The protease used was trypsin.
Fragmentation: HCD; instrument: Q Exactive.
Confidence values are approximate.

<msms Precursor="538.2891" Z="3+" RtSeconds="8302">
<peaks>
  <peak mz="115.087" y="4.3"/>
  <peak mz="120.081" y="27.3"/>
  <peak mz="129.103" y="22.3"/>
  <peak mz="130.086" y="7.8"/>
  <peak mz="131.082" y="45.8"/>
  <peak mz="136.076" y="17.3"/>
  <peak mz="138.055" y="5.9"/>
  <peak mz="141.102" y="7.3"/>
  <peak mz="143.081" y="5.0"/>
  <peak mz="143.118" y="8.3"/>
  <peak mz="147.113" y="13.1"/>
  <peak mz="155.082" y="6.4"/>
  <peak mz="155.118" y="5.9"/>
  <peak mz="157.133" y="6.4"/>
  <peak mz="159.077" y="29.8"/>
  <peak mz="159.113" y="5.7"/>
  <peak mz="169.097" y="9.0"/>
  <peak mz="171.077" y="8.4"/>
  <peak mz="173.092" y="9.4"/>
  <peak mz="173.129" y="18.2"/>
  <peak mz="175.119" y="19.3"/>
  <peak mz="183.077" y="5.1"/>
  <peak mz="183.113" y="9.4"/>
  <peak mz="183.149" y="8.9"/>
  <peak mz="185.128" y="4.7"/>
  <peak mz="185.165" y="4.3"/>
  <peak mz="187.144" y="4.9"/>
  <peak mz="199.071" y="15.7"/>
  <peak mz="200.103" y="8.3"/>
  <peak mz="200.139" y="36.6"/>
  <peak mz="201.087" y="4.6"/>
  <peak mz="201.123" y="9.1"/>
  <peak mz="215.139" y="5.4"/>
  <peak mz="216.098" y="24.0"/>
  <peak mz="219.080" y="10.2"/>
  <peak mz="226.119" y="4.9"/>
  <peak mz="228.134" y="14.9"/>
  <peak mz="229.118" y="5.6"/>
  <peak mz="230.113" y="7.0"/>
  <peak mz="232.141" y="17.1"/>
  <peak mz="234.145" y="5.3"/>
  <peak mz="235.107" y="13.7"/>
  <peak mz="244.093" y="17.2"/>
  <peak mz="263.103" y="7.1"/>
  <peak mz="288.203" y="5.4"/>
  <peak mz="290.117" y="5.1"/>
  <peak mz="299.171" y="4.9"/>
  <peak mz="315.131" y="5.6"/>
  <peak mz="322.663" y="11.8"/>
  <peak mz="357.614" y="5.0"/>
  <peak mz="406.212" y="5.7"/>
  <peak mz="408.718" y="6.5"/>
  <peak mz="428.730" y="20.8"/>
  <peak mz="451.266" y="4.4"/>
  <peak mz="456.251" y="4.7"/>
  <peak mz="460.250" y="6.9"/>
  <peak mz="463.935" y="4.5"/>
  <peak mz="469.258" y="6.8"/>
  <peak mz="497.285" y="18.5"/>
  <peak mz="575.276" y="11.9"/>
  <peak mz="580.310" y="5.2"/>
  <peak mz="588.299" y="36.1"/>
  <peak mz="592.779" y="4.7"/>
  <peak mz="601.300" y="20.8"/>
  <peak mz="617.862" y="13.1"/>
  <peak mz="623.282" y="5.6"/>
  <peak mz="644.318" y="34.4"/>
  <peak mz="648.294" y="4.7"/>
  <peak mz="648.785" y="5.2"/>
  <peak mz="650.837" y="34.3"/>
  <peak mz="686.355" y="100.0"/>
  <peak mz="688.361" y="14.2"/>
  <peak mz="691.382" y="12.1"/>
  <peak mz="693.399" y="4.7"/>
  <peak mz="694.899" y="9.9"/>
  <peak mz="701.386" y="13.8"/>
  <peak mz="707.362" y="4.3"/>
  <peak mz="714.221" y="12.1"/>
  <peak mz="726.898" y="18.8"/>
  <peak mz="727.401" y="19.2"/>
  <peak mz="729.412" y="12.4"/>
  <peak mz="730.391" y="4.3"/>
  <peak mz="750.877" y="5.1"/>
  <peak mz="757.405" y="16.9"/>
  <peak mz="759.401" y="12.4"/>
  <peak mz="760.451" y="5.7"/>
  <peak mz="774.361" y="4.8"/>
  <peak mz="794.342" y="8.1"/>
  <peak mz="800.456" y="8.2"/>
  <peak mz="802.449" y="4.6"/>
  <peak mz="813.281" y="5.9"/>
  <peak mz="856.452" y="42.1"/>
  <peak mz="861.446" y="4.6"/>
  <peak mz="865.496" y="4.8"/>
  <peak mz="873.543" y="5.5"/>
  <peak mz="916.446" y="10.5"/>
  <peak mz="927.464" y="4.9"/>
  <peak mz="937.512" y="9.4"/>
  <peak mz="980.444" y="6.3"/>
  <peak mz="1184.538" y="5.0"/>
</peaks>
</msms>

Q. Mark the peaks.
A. 175.119 = y1 +R, 232.141 = y2 +G, 460.250 = y4 +LD, 575.276 = y5 +D, 688.361 = y6 +L, 759.401 = y7 +A, 856.452 = y8 +P, 428.730 = y8++, 497.285 = b5, 644.318 = b6 +M[Oxidation], 322.663 = b6++, 757.405 = b7 +L, 729.412 = a7

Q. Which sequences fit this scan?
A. RVPSGM[Oxidation]LPALDLDGR
Probability correct: 0.99

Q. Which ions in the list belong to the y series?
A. y1, y2, y4, y5, y6, y7 and y8.

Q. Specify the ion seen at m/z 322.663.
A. Identity of m/z 322.663: b6++ - the first 6 residues (RVPSGM), charge 2+.

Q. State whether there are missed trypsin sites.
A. 1: after R1.

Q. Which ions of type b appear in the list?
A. b5, b6 and b7.